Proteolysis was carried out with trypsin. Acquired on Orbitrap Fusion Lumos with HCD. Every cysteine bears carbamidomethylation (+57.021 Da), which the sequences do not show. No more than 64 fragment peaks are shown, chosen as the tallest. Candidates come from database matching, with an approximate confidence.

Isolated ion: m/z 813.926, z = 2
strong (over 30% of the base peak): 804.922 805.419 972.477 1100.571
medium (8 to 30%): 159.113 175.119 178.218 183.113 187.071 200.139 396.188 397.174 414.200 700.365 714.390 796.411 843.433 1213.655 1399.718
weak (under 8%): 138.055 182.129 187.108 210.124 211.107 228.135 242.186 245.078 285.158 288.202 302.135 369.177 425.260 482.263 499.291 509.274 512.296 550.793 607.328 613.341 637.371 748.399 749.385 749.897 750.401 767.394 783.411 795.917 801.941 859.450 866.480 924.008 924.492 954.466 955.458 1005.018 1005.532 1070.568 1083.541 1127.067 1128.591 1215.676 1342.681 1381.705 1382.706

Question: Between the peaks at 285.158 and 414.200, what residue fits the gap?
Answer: The spacing comes out at 129.042. That corresponds to glutamate (E), residue mass 129.043.

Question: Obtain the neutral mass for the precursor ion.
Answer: Using (m/z − 1.00728) × 2, the mass is 1625.837 Da.

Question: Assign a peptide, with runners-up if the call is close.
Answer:
* QVGEIKEETTSHLR (99%)

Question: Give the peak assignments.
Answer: 175.119 = y1+, 288.202 = y2+, 425.260 = y3+, 512.296 = y4+, 613.341 = y5+, 714.390 = y6+, 843.433 = y7+, 972.477 = y8+, 1100.571 = y9+, 550.793 = y9++, 1213.655 = y10+, 607.328 = y10++, 1342.681 = y11+, 1399.718 = y12+, 700.365 = y12++, 749.897 = y13++, 228.135 = b2+, 285.158 = b3+, 414.200 = b4+, 954.466 = y8-H2O+, 955.458 = y8-NH3+, 1083.541 = y9-NH3+, 1381.705 = y12-H2O+, 1382.706 = y12-NH3+, 210.124 = b2-H2O+, 211.107 = b2-NH3+, 396.188 = b4-H2O+, 397.174 = b4-NH3+, 509.274 = b5-H2O+, 637.371 = b6-H2O+, 767.394 = b7-NH3+, 200.139 = a2+, 804.922 = precursor-H2O++, 805.419 = precursor-NH3++, 187.071 = internal-GE, 242.186 = internal-IK, 750.401 = y13++ 13C

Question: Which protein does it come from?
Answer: Kininogen 1 (KNG1, A0A1D5RJ77), residues 392 to 405.

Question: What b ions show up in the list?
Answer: b2, b3 and b4.

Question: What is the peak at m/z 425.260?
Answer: m/z 425.260 is labelled y3+, which refers to the last 3 residues (HLR), charge 1+.

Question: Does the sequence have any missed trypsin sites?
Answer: Cleavage did not occur after K6; the total is 1.